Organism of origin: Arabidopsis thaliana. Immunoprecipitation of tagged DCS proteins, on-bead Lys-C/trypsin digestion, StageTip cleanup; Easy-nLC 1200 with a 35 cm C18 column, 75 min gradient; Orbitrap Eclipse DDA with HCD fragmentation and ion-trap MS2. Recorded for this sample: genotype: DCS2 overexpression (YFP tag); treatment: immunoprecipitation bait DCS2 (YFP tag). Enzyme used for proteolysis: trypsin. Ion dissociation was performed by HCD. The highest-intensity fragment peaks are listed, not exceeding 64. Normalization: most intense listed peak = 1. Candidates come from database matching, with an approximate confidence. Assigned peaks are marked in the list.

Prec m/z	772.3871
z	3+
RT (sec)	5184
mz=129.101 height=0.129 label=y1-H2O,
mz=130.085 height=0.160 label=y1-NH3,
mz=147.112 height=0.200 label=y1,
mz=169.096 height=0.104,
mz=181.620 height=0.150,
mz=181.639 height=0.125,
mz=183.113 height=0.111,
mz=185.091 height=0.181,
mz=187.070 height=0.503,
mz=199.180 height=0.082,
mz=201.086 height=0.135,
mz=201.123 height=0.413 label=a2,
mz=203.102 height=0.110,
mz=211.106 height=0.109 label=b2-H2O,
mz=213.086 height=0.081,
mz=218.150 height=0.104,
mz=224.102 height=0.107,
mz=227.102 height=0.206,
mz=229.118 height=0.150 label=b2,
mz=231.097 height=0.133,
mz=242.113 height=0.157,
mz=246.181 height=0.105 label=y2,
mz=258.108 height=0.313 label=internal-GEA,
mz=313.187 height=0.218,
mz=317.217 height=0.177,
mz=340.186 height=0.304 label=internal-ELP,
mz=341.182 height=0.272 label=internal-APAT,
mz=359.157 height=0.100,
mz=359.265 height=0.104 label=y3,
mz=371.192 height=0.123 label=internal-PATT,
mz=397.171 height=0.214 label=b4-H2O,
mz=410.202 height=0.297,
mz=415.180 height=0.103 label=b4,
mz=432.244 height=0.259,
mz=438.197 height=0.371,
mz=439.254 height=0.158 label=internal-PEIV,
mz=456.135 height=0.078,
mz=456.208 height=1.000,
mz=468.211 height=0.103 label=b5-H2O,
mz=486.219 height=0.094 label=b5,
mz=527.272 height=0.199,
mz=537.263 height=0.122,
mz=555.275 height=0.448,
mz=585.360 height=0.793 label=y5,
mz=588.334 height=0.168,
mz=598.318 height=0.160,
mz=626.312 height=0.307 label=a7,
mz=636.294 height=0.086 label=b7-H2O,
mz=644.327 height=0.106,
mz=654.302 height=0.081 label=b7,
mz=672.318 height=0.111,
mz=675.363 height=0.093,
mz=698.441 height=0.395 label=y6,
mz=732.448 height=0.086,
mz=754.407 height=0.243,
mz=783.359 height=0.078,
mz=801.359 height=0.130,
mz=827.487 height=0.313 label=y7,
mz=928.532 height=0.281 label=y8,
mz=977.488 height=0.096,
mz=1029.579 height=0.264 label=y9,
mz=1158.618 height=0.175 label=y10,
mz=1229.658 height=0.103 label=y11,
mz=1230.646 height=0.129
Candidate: EVGEAPATTTEAETTELPEIVK
Confidence: 99%
Mods: none
Chemical formula: C99H163N23O40
Calculated monoisotopic mass: 2314.1428 Da
Error: -1.4 ppm
Matched intensity: 46%
Bonds covered: 14 of 21
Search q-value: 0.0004
Order taken from the database: E1-V2, G3-E4, P6-A7, T8-E11, P18-E19